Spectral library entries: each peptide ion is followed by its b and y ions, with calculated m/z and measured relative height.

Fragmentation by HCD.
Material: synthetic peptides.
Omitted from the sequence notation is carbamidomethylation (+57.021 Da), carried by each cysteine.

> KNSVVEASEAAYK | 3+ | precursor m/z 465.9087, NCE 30
147.1128 270 y1
264.6606 20 b5^2
310.1761 420 y2
329.1819 50 b6^2
330.1772 150 b3
334.6661 100 y6^2
381.2133 310 y3
408.2165 30 b8^2
429.2456 999 b4
452.2504 659 y4
528.3140 599 b5
581.2930 410 y5
657.3566 539 b6
668.3250 869 y6
728.3937 220 b7
739.3621 629 y7
815.4258 40 b8
868.4047 450 y8
967.4731 80 y9

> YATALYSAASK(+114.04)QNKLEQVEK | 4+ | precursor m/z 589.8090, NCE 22
147.1128 30 y1
235.1077 430 b2
276.1554 20 y2
336.1554 50 b3
375.2238 20 y3
407.1925 30 b4
482.2633 20 y11^3
494.2771 30 y8^2
503.2824 40 y4
505.9424 70 y12^3
520.2766 160 b5
529.6214 70 y13^3
537.9424 10 b14^3
558.6321 160 y14^3
575.6370 20 b15^3
612.9865 120 y15^3
632.3250 120 y5
650.6812 160 y16^3
674.3602 160 y17^3
679.3754 60 y10^2
683.3399 80 b6
685.3409 50 b12^2
694.3602 20 b18^3
708.0428 999 y18^3
722.8914 340 y11^2
731.7219 260 y19^3
737.3745 20 b19^3
742.3624 30 b13^2
745.4091 80 y6
758.4099 539 y12^2
770.3719 30 b7
793.9285 330 y13^2
837.4445 460 y14^2
841.4091 30 b8
918.9761 220 y15^2
975.5182 70 y16^2
1011.0367 10 y17^2

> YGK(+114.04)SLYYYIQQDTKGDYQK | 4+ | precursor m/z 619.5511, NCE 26
147.1128 80 y1
221.0921 20 b2
413.7083 50 b6^2
420.2165 80 y7^2
438.2347 50 y3
441.8895 40 y11^3
463.2299 50 b3
477.7300 30 y8^2
495.2400 30 b7^2
496.2439 70 y12^3
541.7593 60 y9^2
550.2620 40 b4
550.5984 100 y13^3
576.7717 40 b8^2
605.7886 380 y10^2
610.2831 80 y5
662.3306 839 y11^2
663.3461 300 b5
738.3781 30 y6
743.8622 999 y12^2
752.3708 50 y17^3
771.3780 30 y18^3
825.3939 559 y13^2
826.4094 509 b6
839.4258 40 y7
906.9256 110 y14^2
954.4527 60 y8
989.4727 180 b7
1082.5112 60 y9
1152.5360 60 b8
1210.5698 50 y10
1323.6539 20 y11

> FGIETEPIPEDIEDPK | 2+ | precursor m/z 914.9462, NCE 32
147.1128 70 y1
205.0972 160 b2
244.1656 609 y2
318.1812 250 b3
359.1925 50 y3
447.2238 150 b4
471.7244 30 y8^2
488.2351 70 y4
548.2715 70 b5
601.3192 180 y5
677.3141 60 b6
716.3461 110 y6
942.4415 919 y8
1055.5255 50 y9
1152.5782 999 y10
1281.6208 50 y11
1382.6686 140 y12
1511.7112 50 y13

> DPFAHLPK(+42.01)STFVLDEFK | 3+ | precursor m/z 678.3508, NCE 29
147.1128 160 y1
213.0870 230 b2
294.1812 410 y2
326.1711 20 y5^2
341.1714 20 b6^2
360.1554 80 b3
375.7053 50 y6^2
423.2238 180 y3
431.1925 60 b4
449.2395 30 y7^2
474.7505 669 b8^2
499.7633 20 y8^2
518.2665 140 b9^2
538.2507 390 y4
568.2514 210 b5
568.7904 70 b10^2
628.3321 180 y10^2
642.3246 20 b11^2
651.3348 999 y5
676.8585 320 y11^2
681.3355 879 b6
733.4005 70 y12^2
750.4033 979 y6
778.3882 70 b7
801.9299 60 y13^2
837.4485 60 y14^2
897.4716 799 y7
910.9827 180 y15^2
948.4938 340 b8
998.5193 320 y8
1035.5258 90 b9
1085.5514 420 y9
1136.5735 120 b10
1255.6569 60 y10
1283.6418 50 b11
1352.7096 220 y11

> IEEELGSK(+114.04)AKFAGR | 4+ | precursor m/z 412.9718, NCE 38
175.1190 170 y1
232.1404 150 y2
243.1339 430 b2
303.1775 380 y3
372.1765 210 b3
446.2616 230 y7^2
450.2459 779 y4
489.7776 470 y8^2
501.2191 70 b4
518.2883 410 y9^2
574.8304 70 y10^2
578.3409 629 y5
649.3780 999 y6
891.5159 70 y7
978.5479 60 y8
1035.5695 60 y9

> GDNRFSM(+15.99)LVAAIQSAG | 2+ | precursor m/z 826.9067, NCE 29
147.0764 100 y2
234.1084 100 y3
362.1670 280 y4
469.2134 250 b8^2
475.2511 90 y5
518.7477 280 b9^2
554.2662 849 b10^2
589.7848 759 b11^2
617.3253 60 y7
646.3268 120 b12^2
753.8721 120 b14^2
824.3356 120 b7
937.4196 180 b8
1036.4880 509 b9
1107.5251 430 b10
1178.5623 999 b11
1291.6464 679 b12
1419.7050 100 b13

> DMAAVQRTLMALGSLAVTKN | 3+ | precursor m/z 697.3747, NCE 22
133.0608 300 y1
247.0747 166 b2
261.1557 300 y2
318.1118 166 b3
362.2034 166 y3
389.1489 200 b4
437.2160 67 b8^2
451.7689 67 y9^2
461.2718 133 y4
488.2173 33 b5
493.7580 100 b9^2
532.3090 200 y5
559.2783 300 b10^2
594.7968 999 b11^2
645.3930 67 y6
651.3389 533 b12^2
679.8496 266 b13^2
723.3656 133 b14^2
732.4250 133 y7
779.9077 67 b15^2
789.4465 633 y8
801.9534 67 y15^2
815.4262 400 b16^2
851.4876 166 y16^2
864.9604 233 b17^2
887.0062 133 y17^2
902.5306 133 y9
915.4843 500 b18^2
922.5248 233 y18^2
973.5677 67 y10
986.5088 100 b9
1117.5493 67 b10
1188.5864 133 b11

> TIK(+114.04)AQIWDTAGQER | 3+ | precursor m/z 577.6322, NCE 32
175.1190 210 y1
215.1390 300 b2
304.1616 50 y2
328.6899 30 b5^2
331.1668 20 y6^2
432.2201 60 y3
457.2769 150 b3
478.2716 30 b7^2
489.2416 769 y4
528.3140 50 b4
560.2787 539 y5
656.3726 220 b5
661.3264 859 y6
758.8788 80 y12^2
769.4567 280 b6
776.3533 999 y7
962.4326 500 y8
1075.5167 80 y9
1203.5753 70 y10

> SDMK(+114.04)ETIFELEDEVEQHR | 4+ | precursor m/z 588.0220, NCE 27
175.1190 40 y1
203.0663 80 b2
312.1779 50 y2
334.6774 20 y5^2
385.5194 30 y9^3
399.1987 20 y6^2
403.6711 40 b6^2
440.2365 90 y3
456.7121 70 y7^2
460.2131 20 b7^2
477.5564 170 y11^3
521.2334 180 y8^2
569.2791 110 y4
576.2446 30 b4
577.7755 500 y9^2
642.2968 450 y10^2
668.3475 70 y5
672.6605 30 y15^3
705.2872 40 b5
715.8309 999 y11^2
716.3406 829 y16^3
772.3730 80 y12^2
797.3900 80 y6
806.3349 240 b6
822.8969 40 y13^2
887.4182 40 y14^2
912.4170 120 y7
919.4189 150 b7
1041.4596 90 y8
1154.5437 50 y9